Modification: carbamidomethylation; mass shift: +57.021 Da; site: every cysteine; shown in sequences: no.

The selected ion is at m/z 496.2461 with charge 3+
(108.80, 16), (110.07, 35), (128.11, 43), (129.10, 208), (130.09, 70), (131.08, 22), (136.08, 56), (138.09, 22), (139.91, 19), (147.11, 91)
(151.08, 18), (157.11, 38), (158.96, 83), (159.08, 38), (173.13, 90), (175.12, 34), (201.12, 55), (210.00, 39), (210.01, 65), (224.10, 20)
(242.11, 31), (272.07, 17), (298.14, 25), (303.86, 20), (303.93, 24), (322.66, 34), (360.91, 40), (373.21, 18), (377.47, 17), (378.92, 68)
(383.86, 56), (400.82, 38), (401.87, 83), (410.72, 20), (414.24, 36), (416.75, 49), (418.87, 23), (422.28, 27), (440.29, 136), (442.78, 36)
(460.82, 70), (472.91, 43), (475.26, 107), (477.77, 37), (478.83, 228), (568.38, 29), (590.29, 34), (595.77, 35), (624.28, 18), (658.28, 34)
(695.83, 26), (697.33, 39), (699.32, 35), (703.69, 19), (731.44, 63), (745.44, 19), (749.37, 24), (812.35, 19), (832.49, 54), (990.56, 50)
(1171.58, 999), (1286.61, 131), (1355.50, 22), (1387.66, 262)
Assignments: y1 +R 175.12, y4 +TAQ 475.26, y5 +D 590.29, y10 1171.58, y11 +D 1286.61, y12 +T 1387.66, b2 +VT 201.12, y1-H2O 157.11, b3-H2O 298.14, a2 173.13, int(PDRNVD) 697.33
Call: VTDPDRNVDTAQR
Posterior probability: 99%
Mods: none | Explained intensity: 43% | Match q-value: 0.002 | Source protein: Uncharacterized protein (NVIE_016740, A0A060HS03) | Protein positions: 349-361 | Protein's organism: Nitrososphaera viennensis

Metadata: Source species: Nitrososphaera viennensis EN76. The sample: strain: EN76; material: membrane fraction; medium: freshwater medium with ammonium chloride and pyruvate; setting: continuous bioreactor culture; extract: n-dodecyl-beta-D-maltoside solubilised membrane proteins, gel bands. Digestion protease: trypsin. Spectrometer: Q Exactive HF. Fragments with a clear isotope pattern were recalculated as singly charged ions.